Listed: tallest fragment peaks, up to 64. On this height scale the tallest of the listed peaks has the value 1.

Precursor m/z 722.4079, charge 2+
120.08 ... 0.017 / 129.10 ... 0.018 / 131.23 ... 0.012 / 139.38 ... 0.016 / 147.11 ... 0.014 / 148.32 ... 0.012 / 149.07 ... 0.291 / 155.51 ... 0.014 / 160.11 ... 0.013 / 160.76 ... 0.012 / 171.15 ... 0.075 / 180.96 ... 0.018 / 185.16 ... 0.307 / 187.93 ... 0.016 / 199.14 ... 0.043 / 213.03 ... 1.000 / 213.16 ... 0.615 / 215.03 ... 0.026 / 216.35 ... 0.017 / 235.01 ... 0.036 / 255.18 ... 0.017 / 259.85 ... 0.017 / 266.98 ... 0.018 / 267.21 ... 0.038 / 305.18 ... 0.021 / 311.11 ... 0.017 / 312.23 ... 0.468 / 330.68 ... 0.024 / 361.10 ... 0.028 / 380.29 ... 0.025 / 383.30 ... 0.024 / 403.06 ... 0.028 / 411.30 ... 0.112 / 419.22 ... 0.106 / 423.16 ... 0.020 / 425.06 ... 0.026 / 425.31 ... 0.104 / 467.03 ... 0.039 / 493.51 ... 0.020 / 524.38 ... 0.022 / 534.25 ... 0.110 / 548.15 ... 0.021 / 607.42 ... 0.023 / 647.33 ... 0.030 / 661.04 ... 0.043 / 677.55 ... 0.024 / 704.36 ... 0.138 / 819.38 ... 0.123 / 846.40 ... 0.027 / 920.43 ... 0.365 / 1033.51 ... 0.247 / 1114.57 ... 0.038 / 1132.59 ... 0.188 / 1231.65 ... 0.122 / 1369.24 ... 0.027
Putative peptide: VLVVLTDGIDNASK
Chance of being right: 0.99
Next best: none in contention
Modified residues: none | Molecular formula: C63H110N16O22 | Error: +2.2 ppm | Matched intensity: 63% | Bond coverage: 11 of 13 | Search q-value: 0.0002 | Organism: Candidatus Thiodictyon | Precursor neutral mass: 1442.801 Da | Residues whose order the peaks leave open: V1-L2, A12-S13
Peak annotations:
120.08 ... 0.017 unknown / 129.10 ... 0.018 y1-H2O / 131.23 ... 0.012 unknown / 139.38 ... 0.016 unknown / 147.11 ... 0.014 y1 / 148.32 ... 0.012 unknown / 149.07 ... 0.291 unknown / 155.51 ... 0.014 unknown / 160.11 ... 0.013 unknown / 160.76 ... 0.012 unknown / 171.15 ... 0.075 VV-CO internal / 180.96 ... 0.018 unknown / 185.16 ... 0.307 a2 / 187.93 ... 0.016 unknown / 199.14 ... 0.043 VV internal / 213.03 ... 1.000 unknown / 213.16 ... 0.615 b2 / 215.03 ... 0.026 unknown / 216.35 ... 0.017 unknown / 235.01 ... 0.036 unknown / 255.18 ... 0.017 unknown / 259.85 ... 0.017 unknown / 266.98 ... 0.018 unknown / 267.21 ... 0.038 unknown / 305.18 ... 0.021 y3 / 311.11 ... 0.017 unknown / 312.23 ... 0.468 b3 / 330.68 ... 0.024 unknown / 361.10 ... 0.028 unknown / 380.29 ... 0.025 unknown / 383.30 ... 0.024 a4 / 403.06 ... 0.028 unknown / 411.30 ... 0.112 b4 / 419.22 ... 0.106 y4 / 423.16 ... 0.020 unknown / 425.06 ... 0.026 unknown / 425.31 ... 0.104 LVVL internal / 467.03 ... 0.039 unknown / 493.51 ... 0.020 unknown / 524.38 ... 0.022 b5 / 534.25 ... 0.110 y5 / 548.15 ... 0.021 unknown / 607.42 ... 0.023 b6-H2O / 647.33 ... 0.030 y6 / 661.04 ... 0.043 unknown / 677.55 ... 0.024 unknown / 704.36 ... 0.138 y7 / 819.38 ... 0.123 y8 / 846.40 ... 0.027 unknown / 920.43 ... 0.365 y9 / 1033.51 ... 0.247 y10 / 1114.57 ... 0.038 y11-H2O / 1132.59 ... 0.188 y11 / 1231.65 ... 0.122 y12 / 1369.24 ... 0.027 unknown

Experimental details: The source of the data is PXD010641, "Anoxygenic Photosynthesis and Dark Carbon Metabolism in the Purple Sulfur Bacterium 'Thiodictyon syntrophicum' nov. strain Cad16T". Organism of origin: Candidatus Thiodictyon syntrophicum str. Cad16. Purple sulfur bacterium str. Cad16T cultures were incubated in dialysis bags in the Lake Cadagno chemocline for three months. Samples were taken during day (light) and night (dark) to compare the proteome by label-free quantitative proteomics. The sample: strain: Cad16T; genome: GCA_002813775.1; material: cells from in situ dialysis bag culture; medium: autotrophic Pfennig's medium II; setting: Lake Cadagno chemocline, in situ. Digestion of the proteins employed trypsin. Mass spectrometer: Q Exactive. Fragmentation method: HCD.